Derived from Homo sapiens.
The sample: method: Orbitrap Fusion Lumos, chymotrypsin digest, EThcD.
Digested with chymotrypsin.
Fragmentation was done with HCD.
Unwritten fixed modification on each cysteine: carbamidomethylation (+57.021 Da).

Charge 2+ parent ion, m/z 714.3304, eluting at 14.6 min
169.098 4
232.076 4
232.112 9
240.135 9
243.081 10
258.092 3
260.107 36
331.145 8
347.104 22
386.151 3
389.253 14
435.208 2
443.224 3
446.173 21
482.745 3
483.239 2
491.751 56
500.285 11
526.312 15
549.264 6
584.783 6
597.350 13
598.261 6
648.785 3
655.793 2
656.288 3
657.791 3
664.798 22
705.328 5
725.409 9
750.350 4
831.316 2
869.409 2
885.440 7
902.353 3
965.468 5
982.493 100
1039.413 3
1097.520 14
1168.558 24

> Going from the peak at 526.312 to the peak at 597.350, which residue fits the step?
Gap: 71.038 | Match: alanine (A) | Residue mass: 71.037

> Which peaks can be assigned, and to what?
m/z 389.253: y3 +RTL
m/z 526.312: y4 +H
m/z 597.350: y5 +A
m/z 725.409: y6 +Q
m/z 885.440: y7 +C
m/z 443.224: y7^2+
m/z 982.493: y8 +P
m/z 491.751: y8^2+
m/z 1097.520: y9 +D
m/z 549.264: y9^2+
m/z 1168.558: y10 +A
m/z 584.783: y10^2+
m/z 664.798: y11^2+ +C
m/z 260.107: b2 +VC
m/z 331.145: b3 +A
m/z 446.173: b4 +D
m/z 831.316: b7 +PCQ
m/z 902.353: b8 +A
m/z 1039.413: b9 +H
m/z 598.261: b10^2+ +R
m/z 648.785: b11^2+ +T
m/z 965.468: y8-NH3
m/z 482.745: y8-H2O^2+
m/z 483.239: y8-NH3^2+
m/z 655.793: y11-H2O^2+
m/z 656.288: y11-NH3^2+
m/z 232.112: a2
m/z 705.328: precursor-H2O^2+
m/z 232.076: internal CA
m/z 258.092: internal PC
m/z 347.104: internal CAD
m/z 386.151: internal PCQ
m/z 750.350: internal PCQAHR

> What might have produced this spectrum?
VCADPCQAHRTL [firm, 99%]

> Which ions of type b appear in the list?
b2, b3, b4, b7, b8, b9, b10 and b11.